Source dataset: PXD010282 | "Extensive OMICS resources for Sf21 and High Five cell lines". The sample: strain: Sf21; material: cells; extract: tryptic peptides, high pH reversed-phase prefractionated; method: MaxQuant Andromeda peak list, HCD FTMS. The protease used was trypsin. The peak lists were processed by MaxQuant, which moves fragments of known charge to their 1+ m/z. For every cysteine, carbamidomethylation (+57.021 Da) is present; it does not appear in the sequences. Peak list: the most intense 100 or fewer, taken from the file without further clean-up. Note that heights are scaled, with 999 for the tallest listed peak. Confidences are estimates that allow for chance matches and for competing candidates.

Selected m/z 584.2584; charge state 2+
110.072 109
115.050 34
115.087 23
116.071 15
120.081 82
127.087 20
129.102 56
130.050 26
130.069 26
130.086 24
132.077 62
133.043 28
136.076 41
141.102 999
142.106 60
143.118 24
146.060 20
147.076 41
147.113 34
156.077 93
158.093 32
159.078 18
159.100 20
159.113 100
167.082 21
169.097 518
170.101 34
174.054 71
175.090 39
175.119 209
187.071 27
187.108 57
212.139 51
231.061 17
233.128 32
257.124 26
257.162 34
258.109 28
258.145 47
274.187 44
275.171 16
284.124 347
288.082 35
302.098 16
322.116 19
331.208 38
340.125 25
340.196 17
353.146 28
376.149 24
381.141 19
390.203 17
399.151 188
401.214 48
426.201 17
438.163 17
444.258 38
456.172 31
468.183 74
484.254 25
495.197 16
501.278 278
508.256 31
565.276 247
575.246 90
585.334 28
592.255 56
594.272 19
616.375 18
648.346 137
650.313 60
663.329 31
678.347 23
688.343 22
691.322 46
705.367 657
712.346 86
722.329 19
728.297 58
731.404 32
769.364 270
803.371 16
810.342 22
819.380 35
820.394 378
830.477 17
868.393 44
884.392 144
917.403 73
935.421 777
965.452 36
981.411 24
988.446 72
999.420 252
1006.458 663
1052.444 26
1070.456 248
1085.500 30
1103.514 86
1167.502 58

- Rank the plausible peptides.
  PADDGFGSM[+15.9949]VR
Match confidence: secure

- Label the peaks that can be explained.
  120.081	immonium F
141.102	a2
142.106	a2 M+1
158.093	y1-17
159.078	internal AD-28
169.097	b2
170.101	b2 M+1
175.119	y1
187.071	internal AD
231.061	internal DD
257.162	y2-17
274.187	y2
284.124	b3
288.082	internal DDG
302.098	internal ADD
381.141	b4-18
399.151	b4
438.163	b5-18
444.258	y4-64
456.172	b5
501.278	y5-64
508.256	y4
565.276	y5
648.346	y6-64
705.367	y7-64
712.346	y6
769.364	y7
820.394	y8-64
884.392	y8
935.421	y9-64
981.411	y9-18
999.420	y9
1006.458	y10-64
1052.444	y10-18
1070.456	y10
1167.502	precursor

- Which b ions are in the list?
  b2, b3, b4 and b5.

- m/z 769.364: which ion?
  The peak at m/z 769.364 is the ion y7, which here means the last 7 residues (GFGSMVR), charge 1+.

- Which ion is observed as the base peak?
  m/z: 141.102 | Ion: a2 | Description: the first 2 residues (PA), charge 1+, minus CO

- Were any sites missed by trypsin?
  Zero missed sites.